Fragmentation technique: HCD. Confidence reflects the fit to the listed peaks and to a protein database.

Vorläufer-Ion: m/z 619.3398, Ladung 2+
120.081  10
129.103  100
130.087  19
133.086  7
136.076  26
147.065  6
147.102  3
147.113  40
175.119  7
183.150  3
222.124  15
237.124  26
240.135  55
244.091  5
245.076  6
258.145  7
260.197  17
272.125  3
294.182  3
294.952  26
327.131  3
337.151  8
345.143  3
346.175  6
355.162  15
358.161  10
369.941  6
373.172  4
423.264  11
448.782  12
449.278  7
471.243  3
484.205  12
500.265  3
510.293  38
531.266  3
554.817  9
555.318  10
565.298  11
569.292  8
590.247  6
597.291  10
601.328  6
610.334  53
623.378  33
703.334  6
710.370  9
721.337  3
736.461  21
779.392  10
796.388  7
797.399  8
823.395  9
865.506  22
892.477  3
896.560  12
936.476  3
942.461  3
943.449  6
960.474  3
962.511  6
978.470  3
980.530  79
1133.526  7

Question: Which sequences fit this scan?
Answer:
#1 EKDELLSYIK - very strong

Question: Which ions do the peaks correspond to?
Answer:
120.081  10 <?>
129.103  100 <y1-H2O>
130.087  19 <y1-NH3>
133.086  7 <?>
136.076  26 <Imm-Y>
147.065  6 <?>
147.102  3 <?>
147.113  40 <y1>
175.119  7 <?>
183.150  3 <?>
222.124  15 <?>
237.124  26 <?>
240.135  55 <b2-H2O>
244.091  5 <?>
245.076  6 <internal DE>
258.145  7 <b2>
260.197  17 <y2>
272.125  3 <?>
294.182  3 <?>
294.952  26 <?>
327.131  3 <?>
337.151  8 <?>
345.143  3 <?>
346.175  6 <?>
355.162  15 <b3-H2O>
358.161  10 <internal DEL>
369.941  6 <?>
373.172  4 <b3>
423.264  11 <y3>
448.782  12 <?>
449.278  7 <?>
471.243  3 <internal DELL>
484.205  12 <b4-H2O>
500.265  3 <?>
510.293  38 <y4>
531.266  3 <?>
554.817  9 <y9^2>
555.318  10 <y9^2 M+1>
565.298  11 <?>
569.292  8 <?>
590.247  6 <?>
597.291  10 <b5-H2O>
601.328  6 <?>
610.334  53 <precursor-H2O^2>
623.378  33 <y5>
703.334  6 <?>
710.370  9 <b6-H2O>
721.337  3 <?>
736.461  21 <y6>
779.392  10 <?>
796.388  7 <?>
797.399  8 <b7-H2O>
823.395  9 <?>
865.506  22 <y7>
892.477  3 <?>
896.560  12 <?>
936.476  3 <?>
942.461  3 <?>
943.449  6 <?>
960.474  3 <b8-H2O>
962.511  6 <?>
978.470  3 <b8>
980.530  79 <y8>
1133.526  7 <?>

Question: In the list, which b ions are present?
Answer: b2, b3 and b8.

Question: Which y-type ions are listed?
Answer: y1, y2, y3, y4, y5, y6, y7, y8 and y9.